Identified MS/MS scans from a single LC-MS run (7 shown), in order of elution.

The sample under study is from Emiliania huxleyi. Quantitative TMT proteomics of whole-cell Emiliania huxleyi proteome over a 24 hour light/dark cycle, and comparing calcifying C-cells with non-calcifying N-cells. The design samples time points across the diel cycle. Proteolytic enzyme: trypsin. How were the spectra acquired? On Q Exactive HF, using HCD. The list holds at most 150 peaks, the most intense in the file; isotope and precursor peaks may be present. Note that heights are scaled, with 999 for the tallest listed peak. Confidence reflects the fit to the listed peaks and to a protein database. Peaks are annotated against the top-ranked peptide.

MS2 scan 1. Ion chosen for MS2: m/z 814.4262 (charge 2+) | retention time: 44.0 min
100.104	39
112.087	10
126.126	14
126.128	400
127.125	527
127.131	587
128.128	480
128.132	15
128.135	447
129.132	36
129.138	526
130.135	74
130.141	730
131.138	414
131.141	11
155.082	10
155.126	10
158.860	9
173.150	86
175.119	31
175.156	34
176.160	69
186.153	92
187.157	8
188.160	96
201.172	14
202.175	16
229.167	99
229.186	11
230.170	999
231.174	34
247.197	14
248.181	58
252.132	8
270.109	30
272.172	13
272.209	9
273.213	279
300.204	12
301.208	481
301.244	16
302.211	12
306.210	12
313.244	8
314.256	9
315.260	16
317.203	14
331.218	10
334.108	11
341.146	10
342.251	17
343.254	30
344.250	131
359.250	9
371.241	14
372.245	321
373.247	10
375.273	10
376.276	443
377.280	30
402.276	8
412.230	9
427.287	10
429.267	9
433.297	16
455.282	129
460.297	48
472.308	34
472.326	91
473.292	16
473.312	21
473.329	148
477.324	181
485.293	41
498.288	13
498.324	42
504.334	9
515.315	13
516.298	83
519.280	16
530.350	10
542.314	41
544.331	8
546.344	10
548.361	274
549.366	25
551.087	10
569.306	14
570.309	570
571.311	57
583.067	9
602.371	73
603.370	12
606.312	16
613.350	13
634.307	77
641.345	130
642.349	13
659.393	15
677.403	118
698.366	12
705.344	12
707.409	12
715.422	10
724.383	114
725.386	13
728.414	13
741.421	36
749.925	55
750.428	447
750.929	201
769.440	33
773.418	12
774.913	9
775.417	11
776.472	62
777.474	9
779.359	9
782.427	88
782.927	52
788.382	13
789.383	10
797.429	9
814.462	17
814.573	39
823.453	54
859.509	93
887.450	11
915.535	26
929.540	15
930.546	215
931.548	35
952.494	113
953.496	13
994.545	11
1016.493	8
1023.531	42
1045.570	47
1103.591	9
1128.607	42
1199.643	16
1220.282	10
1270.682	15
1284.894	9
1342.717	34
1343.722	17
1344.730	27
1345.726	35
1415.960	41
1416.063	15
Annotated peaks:
376.276: y1
477.324: y2
548.361: y3
677.403: y4
776.472: y5
994.545: y7
301.208: b1
372.245: b2
519.280: b3
634.307: b4
705.344: b5
359.250: y1-NH3
460.297: y2-NH3
530.350: y3-H2O
659.393: y4-H2O
859.509: y6-CH4SO
930.546: y7-CH4SO
1045.570: y8-CH4SO
455.282: b3-CH4SO
570.309: b4-CH4SO
641.345: b5-CH4SO
788.382: b6-CH4SO
887.450: b7-CH4SO
1016.493: b8-CH4SO
273.213: a1
344.250: a2
606.312: a4
782.427: prec-CH4SO^2
334.108: internal-AM[Oxidation]D
230.170: cleaved tag
126.126: tag reporter
126.128: tag reporter
127.125: tag reporter
127.131: tag reporter
128.128: tag reporter
128.132: tag reporter
128.135: tag reporter
129.132: tag reporter
129.138: tag reporter
130.135: tag reporter
130.141: tag reporter
131.138: tag reporter
131.141: tag reporter
231.174: cleaved tag iso1
302.211: b1 iso1
373.247: b2 iso1
377.280: y1 iso1
549.366: y3 iso1
571.311: b4-CH4SO iso1
642.349: b5-CH4SO iso1
777.474: y5 iso1
782.927: prec-CH4SO^2 iso1
789.383: b6-CH4SO iso1
931.548: y7-CH4SO iso1
Candidate: [TMT6plex]-AAM[Oxidation]DAM[Oxidation]VEATK[TMT6plex]
Chance of being right: 99%
Backbone bonds with an ion: 10 of 10

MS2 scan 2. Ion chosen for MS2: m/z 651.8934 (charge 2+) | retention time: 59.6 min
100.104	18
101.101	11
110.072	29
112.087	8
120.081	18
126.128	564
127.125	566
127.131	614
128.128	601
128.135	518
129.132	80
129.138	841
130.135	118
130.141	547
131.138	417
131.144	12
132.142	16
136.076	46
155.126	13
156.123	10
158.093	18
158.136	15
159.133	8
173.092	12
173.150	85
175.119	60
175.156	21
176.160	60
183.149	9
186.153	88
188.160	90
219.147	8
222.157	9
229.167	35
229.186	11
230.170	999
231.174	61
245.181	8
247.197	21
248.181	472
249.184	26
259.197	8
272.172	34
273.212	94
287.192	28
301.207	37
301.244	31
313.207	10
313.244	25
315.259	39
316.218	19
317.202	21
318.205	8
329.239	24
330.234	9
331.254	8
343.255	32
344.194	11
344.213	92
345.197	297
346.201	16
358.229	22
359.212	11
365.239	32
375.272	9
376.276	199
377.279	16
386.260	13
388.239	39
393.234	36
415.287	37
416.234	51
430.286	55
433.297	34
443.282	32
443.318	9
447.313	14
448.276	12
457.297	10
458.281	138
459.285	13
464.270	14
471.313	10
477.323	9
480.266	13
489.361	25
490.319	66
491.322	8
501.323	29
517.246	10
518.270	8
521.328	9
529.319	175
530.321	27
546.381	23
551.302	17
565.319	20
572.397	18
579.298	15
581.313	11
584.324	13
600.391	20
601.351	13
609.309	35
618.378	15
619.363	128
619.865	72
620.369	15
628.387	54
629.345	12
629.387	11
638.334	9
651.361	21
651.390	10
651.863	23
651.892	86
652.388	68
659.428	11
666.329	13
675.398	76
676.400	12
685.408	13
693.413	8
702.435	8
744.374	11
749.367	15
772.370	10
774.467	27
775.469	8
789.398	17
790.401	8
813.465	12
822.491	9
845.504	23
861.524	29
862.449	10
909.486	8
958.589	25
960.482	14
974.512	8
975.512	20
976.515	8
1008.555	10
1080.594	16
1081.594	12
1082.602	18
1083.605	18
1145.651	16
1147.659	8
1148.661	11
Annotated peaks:
376.276: y1
433.297: y2
490.319: y3
618.378: y4
675.398: y5
774.467: y6
845.504: y7
958.589: y8
345.197: b1
458.281: b2
529.319: b3
628.387: b4
685.408: b5
813.465: b6
415.287: y2-H2O
601.351: y4-NH3
317.202: a1
430.286: a2
501.323: a3
600.391: a4
651.892: prec^2
230.170: cleaved tag
126.128: tag reporter
127.125: tag reporter
127.131: tag reporter
128.128: tag reporter
128.135: tag reporter
129.132: tag reporter
129.138: tag reporter
130.135: tag reporter
130.141: tag reporter
131.138: tag reporter
131.144: tag reporter
132.142: tag reporter iso1
231.174: cleaved tag iso1
318.205: a1 iso1
346.201: b1 iso1
377.279: y1 iso1
459.285: b2 iso1
491.322: y3 iso1
530.321: b3 iso1
629.387: b4 iso1
652.388: prec^2 iso1
676.400: y5 iso1
775.469: y6 iso1
Candidate: [TMT6plex]-DLAVGQGGK[TMT6plex]
Chance of being right: 99%
Backbone bonds with an ion: 8 of 8

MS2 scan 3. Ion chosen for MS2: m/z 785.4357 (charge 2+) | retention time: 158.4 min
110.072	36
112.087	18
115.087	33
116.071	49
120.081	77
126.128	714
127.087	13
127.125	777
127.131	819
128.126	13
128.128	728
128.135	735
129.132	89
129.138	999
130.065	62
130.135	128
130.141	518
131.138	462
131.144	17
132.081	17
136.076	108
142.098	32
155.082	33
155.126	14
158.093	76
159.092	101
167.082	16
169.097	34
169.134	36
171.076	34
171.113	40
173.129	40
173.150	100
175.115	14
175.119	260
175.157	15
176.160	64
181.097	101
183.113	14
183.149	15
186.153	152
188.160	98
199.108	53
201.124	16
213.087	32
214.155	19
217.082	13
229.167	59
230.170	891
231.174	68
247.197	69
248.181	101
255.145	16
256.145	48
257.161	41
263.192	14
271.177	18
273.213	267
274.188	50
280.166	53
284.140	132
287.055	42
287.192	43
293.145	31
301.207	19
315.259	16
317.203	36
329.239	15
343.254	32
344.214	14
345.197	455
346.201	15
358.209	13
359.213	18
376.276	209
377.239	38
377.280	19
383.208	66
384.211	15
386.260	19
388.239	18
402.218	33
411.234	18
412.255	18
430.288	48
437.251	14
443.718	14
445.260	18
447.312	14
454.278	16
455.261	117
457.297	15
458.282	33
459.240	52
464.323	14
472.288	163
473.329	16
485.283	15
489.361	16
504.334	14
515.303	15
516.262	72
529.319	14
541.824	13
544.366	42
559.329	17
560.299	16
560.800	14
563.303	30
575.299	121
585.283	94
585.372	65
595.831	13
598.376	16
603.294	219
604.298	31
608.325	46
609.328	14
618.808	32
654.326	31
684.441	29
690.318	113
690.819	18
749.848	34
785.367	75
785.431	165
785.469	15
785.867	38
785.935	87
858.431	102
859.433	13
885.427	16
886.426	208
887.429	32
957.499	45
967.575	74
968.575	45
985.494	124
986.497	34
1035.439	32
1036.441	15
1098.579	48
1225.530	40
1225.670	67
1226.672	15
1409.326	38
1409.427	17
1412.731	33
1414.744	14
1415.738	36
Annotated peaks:
175.119: y1
274.188: y2
472.288: y4
585.372: y5
684.441: y6
967.575: y8
1225.670: y12
345.197: b1
402.218: b2
459.240: b3
516.262: b4
603.294: b5
886.426: b7
985.494: b8
1098.579: b9
158.093: y1-NH3
257.161: y2-NH3
358.209: y3-NH3
454.278: y4-H2O
455.261: y4-NH3
585.283: b5-H2O
317.203: a1
575.299: a5
858.431: a7
957.499: a8
785.431: prec^2
383.208: internal-PWV
112.087: imm. R-NH3
159.092: imm. W
230.170: cleaved tag
126.128: tag reporter
127.125: tag reporter
127.131: tag reporter
128.126: tag reporter
128.128: tag reporter
128.135: tag reporter
129.132: tag reporter
129.138: tag reporter
130.135: tag reporter
130.141: tag reporter
131.138: tag reporter
131.144: tag reporter
231.174: cleaved tag iso1
346.201: b1 iso1
384.211: internal-PWV iso1
604.298: b5 iso1
785.935: prec^2 iso1
859.433: a7 iso1
887.429: b7 iso1
968.575: y8 iso1
986.497: b8 iso1
1226.672: y12 iso1
Candidate: [TMT6plex]-DGGGSPWVLPTVR
Chance of being right: 99%
Backbone bonds with an ion: 10 of 12

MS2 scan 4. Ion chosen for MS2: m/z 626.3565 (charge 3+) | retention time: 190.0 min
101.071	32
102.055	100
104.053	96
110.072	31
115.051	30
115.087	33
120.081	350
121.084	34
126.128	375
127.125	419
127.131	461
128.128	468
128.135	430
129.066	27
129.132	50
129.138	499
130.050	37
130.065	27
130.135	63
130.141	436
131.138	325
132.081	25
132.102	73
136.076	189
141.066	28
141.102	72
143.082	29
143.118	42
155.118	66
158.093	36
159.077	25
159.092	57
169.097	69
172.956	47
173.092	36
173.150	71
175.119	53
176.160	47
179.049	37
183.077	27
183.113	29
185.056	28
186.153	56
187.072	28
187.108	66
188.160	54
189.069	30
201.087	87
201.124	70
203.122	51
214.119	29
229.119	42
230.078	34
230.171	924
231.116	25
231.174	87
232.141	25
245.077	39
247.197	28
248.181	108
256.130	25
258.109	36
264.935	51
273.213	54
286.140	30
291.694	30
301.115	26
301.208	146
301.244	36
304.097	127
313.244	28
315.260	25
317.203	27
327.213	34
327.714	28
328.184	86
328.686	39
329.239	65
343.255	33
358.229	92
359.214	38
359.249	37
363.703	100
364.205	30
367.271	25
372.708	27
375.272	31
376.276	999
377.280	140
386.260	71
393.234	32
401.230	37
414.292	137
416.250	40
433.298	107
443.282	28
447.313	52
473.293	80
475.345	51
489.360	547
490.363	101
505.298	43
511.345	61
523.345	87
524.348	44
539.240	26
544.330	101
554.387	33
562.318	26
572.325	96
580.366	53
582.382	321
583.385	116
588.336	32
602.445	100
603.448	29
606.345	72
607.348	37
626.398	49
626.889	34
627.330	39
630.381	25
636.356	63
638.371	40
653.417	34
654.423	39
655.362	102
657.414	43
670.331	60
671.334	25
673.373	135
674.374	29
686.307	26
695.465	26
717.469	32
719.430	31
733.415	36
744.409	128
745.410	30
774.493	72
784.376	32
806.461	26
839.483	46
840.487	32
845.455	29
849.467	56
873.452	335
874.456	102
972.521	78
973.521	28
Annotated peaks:
376.276: y1
489.360: y2
602.445: y3
717.469: y4
774.493: y5
329.239: b1
386.260: b2
443.282: b3
572.325: b4
673.373: b5
744.409: b6
873.452: b7
972.521: b8
359.249: y1-NH3
655.362: b5-H2O
301.244: a1
544.330: a4
845.455: a7
286.140: internal-GDI
304.097: internal-MGD
102.055: imm. E
104.053: imm. M
230.171: cleaved tag
126.128: tag reporter
127.125: tag reporter
127.131: tag reporter
128.128: tag reporter
128.135: tag reporter
129.132: tag reporter
129.138: tag reporter
130.135: tag reporter
130.141: tag reporter
131.138: tag reporter
231.174: cleaved tag iso1
377.280: y1 iso1
490.363: y2 iso1
603.448: y3 iso1
674.374: b5 iso1
745.410: b6 iso1
874.456: b7 iso1
973.521: b8 iso1
Candidate: [TMT6plex]-VGGETAEVMGDILK[TMT6plex]
Chance of being right: 99%
Backbone bonds with an ion: 13 of 13

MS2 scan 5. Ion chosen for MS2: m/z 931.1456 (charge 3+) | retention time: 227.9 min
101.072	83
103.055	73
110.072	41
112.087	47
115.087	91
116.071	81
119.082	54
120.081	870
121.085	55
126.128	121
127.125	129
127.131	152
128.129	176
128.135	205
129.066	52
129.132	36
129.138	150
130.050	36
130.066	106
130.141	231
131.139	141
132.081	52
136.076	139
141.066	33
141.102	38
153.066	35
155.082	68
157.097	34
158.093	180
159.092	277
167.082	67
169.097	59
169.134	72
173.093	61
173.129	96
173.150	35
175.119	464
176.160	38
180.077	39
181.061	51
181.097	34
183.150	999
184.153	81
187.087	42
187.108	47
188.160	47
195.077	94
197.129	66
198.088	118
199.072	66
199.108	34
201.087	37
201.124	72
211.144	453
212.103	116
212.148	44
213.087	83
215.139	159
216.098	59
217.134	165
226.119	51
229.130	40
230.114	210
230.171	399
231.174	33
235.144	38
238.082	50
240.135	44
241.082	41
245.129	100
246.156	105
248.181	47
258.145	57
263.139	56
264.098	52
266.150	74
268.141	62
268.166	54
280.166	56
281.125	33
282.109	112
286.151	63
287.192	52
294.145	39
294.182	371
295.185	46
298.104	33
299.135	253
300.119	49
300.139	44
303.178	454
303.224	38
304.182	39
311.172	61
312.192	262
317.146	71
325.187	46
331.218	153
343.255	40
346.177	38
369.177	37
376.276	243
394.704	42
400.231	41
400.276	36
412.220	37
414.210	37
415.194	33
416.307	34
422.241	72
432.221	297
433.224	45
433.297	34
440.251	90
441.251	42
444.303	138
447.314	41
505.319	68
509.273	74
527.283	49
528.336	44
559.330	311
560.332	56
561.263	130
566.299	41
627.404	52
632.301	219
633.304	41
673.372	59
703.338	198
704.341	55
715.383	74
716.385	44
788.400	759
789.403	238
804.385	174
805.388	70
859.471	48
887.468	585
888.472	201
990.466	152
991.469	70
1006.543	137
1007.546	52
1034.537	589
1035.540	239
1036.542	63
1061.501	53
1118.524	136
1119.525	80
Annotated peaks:
175.119: y1
246.156: y2
303.178: y3
432.221: y4
561.263: y5
632.301: y6
703.338: y7
804.385: y8
990.466: y9
1061.501: y10
1118.524: y11
331.218: b1
444.303: b2
559.330: b3
673.372: b4
788.400: b5
887.468: b6
1034.537: b7
158.093: y1-NH3
229.130: y2-NH3
286.151: y3-NH3
414.210: y4-H2O
415.194: y4-NH3
303.224: a1
416.307: a2
859.471: a6
1006.543: a7
129.066: internal-GA
155.082: internal-TA-H2O
173.093: internal-TA
173.129: internal-SL-CO
183.150: internal-PI-CO
197.129: internal-IT-H2O
198.088: internal-QS-H2O
201.087: internal-AE
201.124: internal-SL
211.144: internal-PI
212.103: internal-TQ-H2O
215.139: internal-IT
216.098: internal-QS
217.134: internal-FP-CO
230.114: internal-TQ
240.135: internal-SLG-H2O
245.129: internal-FP
258.145: internal-SLG
294.182: internal-PIT-H2O
299.135: internal-TQS-H2O
312.192: internal-PIT
317.146: internal-TQS
440.251: internal-PITQ
527.283: internal-PITQS
101.072: imm. Q
112.087: imm. R-NH3
120.081: imm. F
159.092: imm. W
230.171: cleaved tag
126.128: tag reporter
127.125: tag reporter
127.131: tag reporter
128.129: tag reporter
128.135: tag reporter
129.132: tag reporter
129.138: tag reporter
130.141: tag reporter
131.139: tag reporter
121.085: imm. F iso1
184.153: internal-PI-CO iso1
212.148: internal-PI iso1
231.174: cleaved tag iso1
295.185: internal-PIT-H2O iso1
300.139: internal-TQS-H2O iso1
304.182: y3 iso1
433.224: y4 iso1
441.251: internal-PITQ iso1
560.332: b3 iso1
633.304: y6 iso1
704.341: y7 iso1
789.403: b5 iso1
805.388: y8 iso1
888.472: b6 iso1
991.469: y9 iso1
1007.546: a7 iso1
1035.540: b7 iso1
1036.542: b7 iso2
1119.525: y11 iso1
Candidate: [TMT6plex]-TIDNDVFPITQSLGAWTAAEEGAR
Chance of being right: 99%
Backbone bonds with an ion: 18 of 23

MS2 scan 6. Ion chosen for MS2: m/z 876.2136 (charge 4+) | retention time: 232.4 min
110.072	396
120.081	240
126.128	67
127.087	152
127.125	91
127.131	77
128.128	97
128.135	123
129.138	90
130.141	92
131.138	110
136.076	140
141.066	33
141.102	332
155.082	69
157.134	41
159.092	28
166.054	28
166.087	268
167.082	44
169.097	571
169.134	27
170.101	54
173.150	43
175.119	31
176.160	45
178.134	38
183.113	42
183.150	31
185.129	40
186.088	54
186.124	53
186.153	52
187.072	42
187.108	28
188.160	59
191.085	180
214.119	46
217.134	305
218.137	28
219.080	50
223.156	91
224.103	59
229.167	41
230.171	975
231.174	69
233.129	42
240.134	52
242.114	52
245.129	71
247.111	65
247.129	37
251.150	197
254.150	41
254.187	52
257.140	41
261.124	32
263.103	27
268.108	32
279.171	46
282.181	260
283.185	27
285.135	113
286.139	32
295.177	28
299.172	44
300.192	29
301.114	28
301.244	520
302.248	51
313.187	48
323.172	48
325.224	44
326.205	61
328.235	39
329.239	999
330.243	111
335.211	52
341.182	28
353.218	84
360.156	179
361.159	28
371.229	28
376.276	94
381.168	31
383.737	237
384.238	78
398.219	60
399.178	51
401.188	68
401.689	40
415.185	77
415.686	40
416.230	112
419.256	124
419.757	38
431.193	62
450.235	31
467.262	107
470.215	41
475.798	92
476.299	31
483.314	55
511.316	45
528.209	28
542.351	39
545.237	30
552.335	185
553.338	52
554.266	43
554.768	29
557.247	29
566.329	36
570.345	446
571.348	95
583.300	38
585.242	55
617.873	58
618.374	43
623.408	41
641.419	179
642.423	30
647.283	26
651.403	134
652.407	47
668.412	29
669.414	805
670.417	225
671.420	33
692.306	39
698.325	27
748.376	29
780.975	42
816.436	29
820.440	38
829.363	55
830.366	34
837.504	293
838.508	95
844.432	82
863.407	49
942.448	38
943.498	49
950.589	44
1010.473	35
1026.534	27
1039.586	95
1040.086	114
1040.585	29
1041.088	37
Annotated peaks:
166.087: y1
279.171: y2
416.230: y3
748.376: y6
863.407: y7
1010.473: y8
554.266: y9^2
329.239: b1
483.314: b3
570.345: b4
669.414: b5
837.504: b7
950.589: b8
780.975: b14^2
1039.586: b19^2
398.219: y3-H2O
552.335: b4-H2O
651.403: b5-H2O
301.244: a1
542.351: a4
641.419: a5
127.087: internal-PG-CO
141.102: internal-PA-CO
155.082: internal-PG
157.134: internal-AL-CO
169.097: internal-PA
185.129: internal-AL
186.088: internal-AN
186.124: internal-NV-CO
187.072: internal-GE
187.108: internal-SV
191.085: internal-M[Oxidation]A-CO
214.119: internal-NV
217.134: internal-PF-CO
219.080: internal-M[Oxidation]A
223.156: internal-HL-CO
224.103: internal-PGS-H2O
233.129: internal-PY-CO
242.114: internal-PGS
245.129: internal-PF
247.111: internal-VM[Oxidation]
251.150: internal-HL
257.140: internal-FH-CO
261.124: internal-PY
263.103: internal-FD
282.181: internal-PAL
285.135: internal-FH
286.139: internal-GEV
299.172: internal-LAN
301.114: internal-DAN
341.182: internal-PGSV
353.218: internal-PALA
360.156: internal-PFD
399.178: internal-NFH
431.193: internal-APFD
467.262: internal-PALAN
470.215: internal-ANFH
545.237: internal-PFDAN
566.329: internal-PALANV
692.306: internal-PFDANF
110.072: imm. H
120.081: imm. F
136.076: imm. Y
230.171: cleaved tag
126.128: tag reporter
127.125: tag reporter
127.131: tag reporter
128.128: tag reporter
128.135: tag reporter
129.138: tag reporter
130.141: tag reporter
131.138: tag reporter
170.101: internal-PA iso1
218.137: internal-PF-CO iso1
231.174: cleaved tag iso1
283.185: internal-PAL iso1
302.248: a1 iso1
330.243: b1 iso1
361.159: internal-PFD iso1
553.338: b4-H2O iso1
554.768: y9^2 iso1
571.348: b4 iso1
642.423: a5 iso1
652.407: b5-H2O iso1
670.417: b5 iso1
671.420: b5 iso2
838.508: b7 iso1
1040.086: b19^2 iso1
1040.585: b19^2 iso2
1041.088: b19^2 iso3
Candidate: [TMT6plex]-VPGSVPALANVGIRPYAGEVM[Oxidation]APFDANFHLF
Chance of being right: 99%
Backbone bonds with an ion: 15 of 30

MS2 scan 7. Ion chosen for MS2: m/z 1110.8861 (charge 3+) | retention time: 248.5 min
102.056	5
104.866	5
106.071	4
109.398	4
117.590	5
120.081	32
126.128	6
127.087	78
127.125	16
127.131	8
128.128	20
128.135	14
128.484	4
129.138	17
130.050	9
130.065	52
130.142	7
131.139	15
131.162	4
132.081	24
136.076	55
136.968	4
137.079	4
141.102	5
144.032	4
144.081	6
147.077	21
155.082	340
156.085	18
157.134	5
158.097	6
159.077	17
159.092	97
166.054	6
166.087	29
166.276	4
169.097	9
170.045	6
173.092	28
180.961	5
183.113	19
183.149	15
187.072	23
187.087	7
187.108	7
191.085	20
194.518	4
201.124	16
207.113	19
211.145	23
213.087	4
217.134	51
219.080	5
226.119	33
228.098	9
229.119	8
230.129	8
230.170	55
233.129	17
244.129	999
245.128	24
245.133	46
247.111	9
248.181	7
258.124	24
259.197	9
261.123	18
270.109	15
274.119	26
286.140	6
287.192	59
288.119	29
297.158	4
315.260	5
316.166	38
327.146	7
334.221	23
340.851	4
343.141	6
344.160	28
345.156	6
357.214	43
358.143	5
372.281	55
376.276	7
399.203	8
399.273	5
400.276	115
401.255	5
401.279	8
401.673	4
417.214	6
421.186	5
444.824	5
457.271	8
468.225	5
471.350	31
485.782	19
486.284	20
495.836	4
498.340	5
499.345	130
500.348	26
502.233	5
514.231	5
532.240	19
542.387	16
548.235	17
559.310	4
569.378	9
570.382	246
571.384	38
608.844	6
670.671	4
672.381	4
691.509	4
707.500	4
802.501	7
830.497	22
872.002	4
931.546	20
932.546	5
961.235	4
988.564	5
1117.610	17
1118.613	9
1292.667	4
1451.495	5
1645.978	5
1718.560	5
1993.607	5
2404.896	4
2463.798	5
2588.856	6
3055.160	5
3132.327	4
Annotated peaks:
147.077: y2
244.129: y3
357.214: y4
287.192: b1
400.276: b2
499.345: b3
570.382: b4
830.497: b6
931.546: b7
988.564: b8
1117.610: b9
226.119: y3-H2O
259.197: a1
372.281: a2
471.350: a3
542.387: a4
802.501: a6
127.087: internal-PG-CO
141.102: internal-AP-CO
155.082: internal-PG
159.077: internal-TG
169.097: internal-AP
173.092: internal-AT
183.149: internal-IP-CO
187.072: internal-GE
191.085: internal-M[Oxidation]A-CO
201.124: internal-EV-CO
211.145: internal-IP
217.134: internal-PF-CO
219.080: internal-M[Oxidation]A
229.119: internal-EV
230.129: internal-WA-CO
233.129: internal-PY-CO
245.128: internal-PF
247.111: internal-VM[Oxidation]
258.124: internal-WA
261.123: internal-PY
270.109: internal-TGE-H2O
274.119: internal-WS
286.140: internal-GEV
288.119: internal-TGE
316.166: internal-APF
327.146: internal-SWA-H2O
345.156: internal-SWA
417.214: internal-PFAT
421.186: internal-WAY
502.233: internal-IDWS
532.240: internal-PFATD
548.235: internal-PYTGE
102.056: imm. E
120.081: imm. F
136.076: imm. Y
159.092: imm. W
230.170: cleaved tag
126.128: tag reporter
127.125: tag reporter
127.131: tag reporter
128.128: tag reporter
128.135: tag reporter
129.138: tag reporter
130.142: tag reporter
131.139: tag reporter
137.079: imm. Y iso1
156.085: internal-PG iso1
245.133: y3 iso1
401.279: b2 iso1
500.348: b3 iso1
571.384: b4 iso1
932.546: b7 iso1
1118.613: b9 iso1
Candidate: [TMT6plex]-GLVAPYTGEVM[Oxidation]APFATDIDWSSWAYIPGA
Chance of being right: 90%
Backbone bonds with an ion: 11 of 28